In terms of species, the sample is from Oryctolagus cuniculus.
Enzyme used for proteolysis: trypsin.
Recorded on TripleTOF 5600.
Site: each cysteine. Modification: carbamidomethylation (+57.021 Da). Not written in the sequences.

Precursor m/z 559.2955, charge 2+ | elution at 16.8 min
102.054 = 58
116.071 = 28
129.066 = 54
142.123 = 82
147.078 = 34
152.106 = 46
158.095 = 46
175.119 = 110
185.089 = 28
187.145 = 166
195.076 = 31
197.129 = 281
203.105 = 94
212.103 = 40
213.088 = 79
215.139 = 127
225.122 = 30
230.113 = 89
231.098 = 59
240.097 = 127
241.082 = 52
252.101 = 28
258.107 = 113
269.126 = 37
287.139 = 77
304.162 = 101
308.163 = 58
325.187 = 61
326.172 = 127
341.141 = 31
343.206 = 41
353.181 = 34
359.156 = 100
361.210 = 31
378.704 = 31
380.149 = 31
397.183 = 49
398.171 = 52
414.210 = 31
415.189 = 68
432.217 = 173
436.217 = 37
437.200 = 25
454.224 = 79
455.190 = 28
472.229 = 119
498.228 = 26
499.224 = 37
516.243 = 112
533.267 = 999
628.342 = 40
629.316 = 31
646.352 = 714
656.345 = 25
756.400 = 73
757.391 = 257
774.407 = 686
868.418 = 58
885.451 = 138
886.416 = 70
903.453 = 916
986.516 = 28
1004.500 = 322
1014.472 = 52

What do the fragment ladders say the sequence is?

Converting the precursor at m/z 559.2955 (2+) to neutral mass gives 1116.576 Da.

y fragments, read from the C-terminus, starting with one water and one proton (19.018):
y1 175.119: +156.101 = R
y2 304.162: +129.043 = E
y3 432.217: +128.055 = Q
y4 533.267: +101.050 = T
y5 646.352: +113.085 = L/I
y6 774.407: +128.055 = Q
y7 903.453: +129.046 = E
y8 1004.500: +101.047 = T
Interval from the last y ion to the full peptide (MH+): 113.08 = L/I

The matched peptide is LTEQITQER, calculated mass 1116.578 Da. Telling L from I takes more than these masses.

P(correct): 0.99
Peak labels: 102.05 [imm(E)], 158.10 [y1-NH3], 175.12 [y1], 187.15 [a2], 197.13 [b2-H2O], 212.10 [int. TQ-H2O], 213.09 [int. TE-H2O], 215.14 [b2], 230.11 [int. TQ], 231.10 [int. TE], 240.10 [int. EQ-H2O], 258.11 [int. EQ], 287.14 [y2-NH3], 304.16 [y2], 326.17 [b3-H2O], 359.16 [int. TEQ], 378.70 [y6-H2O++], 414.21 [y3-H2O], 415.19 [y3-NH3], 432.22 [y3], 454.22 [b4-H2O], 516.24 [y4-NH3], 533.27 [y4], 628.34 [y5-H2O], 646.35 [y5], 756.40 [y6-H2O], 757.39 [y6-NH3], 774.41 [y6], 885.45 [y7-H2O], 886.42 [y7-NH3], 903.45 [y7], 1004.50 [y8]